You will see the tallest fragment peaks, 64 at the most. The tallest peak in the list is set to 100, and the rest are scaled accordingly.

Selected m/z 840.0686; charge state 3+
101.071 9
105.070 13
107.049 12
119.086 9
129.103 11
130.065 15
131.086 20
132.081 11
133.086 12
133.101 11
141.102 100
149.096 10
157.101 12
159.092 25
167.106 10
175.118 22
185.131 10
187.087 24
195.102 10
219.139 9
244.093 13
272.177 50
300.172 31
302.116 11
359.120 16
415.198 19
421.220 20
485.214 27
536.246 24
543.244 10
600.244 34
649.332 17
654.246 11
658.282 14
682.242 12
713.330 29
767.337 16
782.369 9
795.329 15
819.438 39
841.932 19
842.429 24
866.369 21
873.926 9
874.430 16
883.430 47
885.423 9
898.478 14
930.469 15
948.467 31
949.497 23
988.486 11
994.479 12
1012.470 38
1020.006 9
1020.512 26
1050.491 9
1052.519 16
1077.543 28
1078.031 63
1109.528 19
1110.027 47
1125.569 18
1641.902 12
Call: LWDQDIAIAGTGQIEGLLDYM(+15.99)R, carrying an aluminium ion in place of three protons (+23.958 Da) at an undetermined site
Probability correct: 90%
From protein: Cytochrome b-c1 complex subunit 1, mitochondrial (COR1, P07256) | Location: 426-447 | Organism: Saccharomyces cerevisiae | Observed mass: 2517.184 Da
Annotation:
272.177 → a2
883.430 → y7
1110.027 → y20 2+
819.438 → y7-CH4SO
1012.470 → y8
600.244 → y4
300.172 → b2
713.330 → y5
485.214 → y3
1020.512 → y19-CH4SO 2+
159.092 → imm(W)
536.246 → y4-CH4SO
175.118 → y1
866.369 → b7
421.220 → y3-CH4SO
415.198 → b3
1125.569 → y9
649.332 → y5-CH4SO
1052.519 → y19 2+
767.337 → a6
795.329 → b6
682.242 → b5
994.479 → y8-H2O
654.246 → a5
988.486 → y18 2+
1050.491 → b9
101.071 → imm(Q)

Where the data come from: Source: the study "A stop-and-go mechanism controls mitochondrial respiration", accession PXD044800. The analysed material came from Saccharomyces cerevisiae. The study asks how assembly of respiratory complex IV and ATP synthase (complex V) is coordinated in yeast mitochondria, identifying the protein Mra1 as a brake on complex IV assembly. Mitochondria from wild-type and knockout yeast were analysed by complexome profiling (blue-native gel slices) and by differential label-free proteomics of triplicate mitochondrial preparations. Sample details: material: mitochondria. Proteins were proteolysed with trypsin. Which instrument? Orbitrap Exploris 480.